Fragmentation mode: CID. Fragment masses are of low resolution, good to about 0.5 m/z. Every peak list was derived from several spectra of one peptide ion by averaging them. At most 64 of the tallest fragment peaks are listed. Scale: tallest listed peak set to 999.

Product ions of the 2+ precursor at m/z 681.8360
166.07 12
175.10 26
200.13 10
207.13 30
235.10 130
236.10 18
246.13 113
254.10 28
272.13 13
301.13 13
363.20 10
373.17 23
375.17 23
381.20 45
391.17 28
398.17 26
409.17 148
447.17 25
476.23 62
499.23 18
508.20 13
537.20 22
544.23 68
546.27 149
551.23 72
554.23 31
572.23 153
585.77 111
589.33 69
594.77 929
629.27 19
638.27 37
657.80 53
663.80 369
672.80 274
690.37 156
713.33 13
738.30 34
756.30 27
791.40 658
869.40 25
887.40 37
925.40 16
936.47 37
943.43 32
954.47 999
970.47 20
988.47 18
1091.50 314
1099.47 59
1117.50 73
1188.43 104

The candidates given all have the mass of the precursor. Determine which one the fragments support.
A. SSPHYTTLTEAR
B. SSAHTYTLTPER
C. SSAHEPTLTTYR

Option A, SSPHYTTLTEAR.

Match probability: 0.99
Annotation: y2 = 246.13; y3 = 375.17; y4 = 476.23; y5 = 589.33; y6 = 690.37; y7 = 791.40; y8 = 954.47; y9 = 1091.50; y9++ = 546.27; y11++ = 638.27; b3 = 272.13; b4 = 409.17; b5 = 572.23; b8 = 887.40; b9 = 988.47; b10 = 1117.50; y8-H2O = 936.47; b3-H2O = 254.10; b4-H2O = 391.17; b5-H2O = 554.23; b7-H2O = 756.30; b8-H2O = 869.40; b9-H2O = 970.47; b10-H2O = 1099.47; a4 = 381.20; a5 = 544.23; y10-H2O++ or b11-H2O++ = 585.77; y10++ or b11++ = 594.77; b11 or y10 = 1188.43; p-H2O++ = 672.80